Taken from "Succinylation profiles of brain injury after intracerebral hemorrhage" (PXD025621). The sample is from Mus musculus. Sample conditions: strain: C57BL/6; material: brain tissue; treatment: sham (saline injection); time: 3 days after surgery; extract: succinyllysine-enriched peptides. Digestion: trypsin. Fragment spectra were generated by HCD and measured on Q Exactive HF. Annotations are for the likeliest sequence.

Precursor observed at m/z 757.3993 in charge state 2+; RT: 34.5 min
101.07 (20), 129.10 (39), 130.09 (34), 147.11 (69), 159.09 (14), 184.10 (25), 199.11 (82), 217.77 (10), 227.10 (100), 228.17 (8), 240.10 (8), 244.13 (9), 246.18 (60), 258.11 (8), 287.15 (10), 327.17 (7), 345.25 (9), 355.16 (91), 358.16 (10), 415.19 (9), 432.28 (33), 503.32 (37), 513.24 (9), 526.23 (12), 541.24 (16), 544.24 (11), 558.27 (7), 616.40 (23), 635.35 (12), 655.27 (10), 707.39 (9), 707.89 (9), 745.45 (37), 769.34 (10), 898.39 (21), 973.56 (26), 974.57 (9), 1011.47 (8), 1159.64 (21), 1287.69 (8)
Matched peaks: y1 (147.11), y2 (246.18), y3 (345.25), y4 (432.28), y5 (503.32), y6 (616.40), y7 (745.45), y8 (973.56), y9 (1159.64), y10 (1287.69), b2 (227.10), b3 (355.16), b4 (541.24), b5 (769.34), b6 (898.39), b7 (1011.47), y1-H2O (129.10), y1-NH3 (130.09), y2-H2O (228.17), y10-H2O²⁺ (635.35), a2 (199.11), a3 (327.17), a4 (513.24), int EQ-H2O (240.10), int EQ (258.11), int K(+100.02)E (358.16), int WK(+100.02) (415.19), int WK(+100.02)E-H2O (526.23), int WK(+100.02)E (544.24), imm. Q (101.07), imm. W (159.09)
Proposed sequence: PEQWK(+100.02)EIASVVK (fairly high, 90%)
Formula: C69H108N16O22
Intensity explained: 90%
Bond coverage: 10 of 11
Organism: Mus musculus
Precursor neutral mass: 1512.784 Da
Stretches of unproven order: P1-E2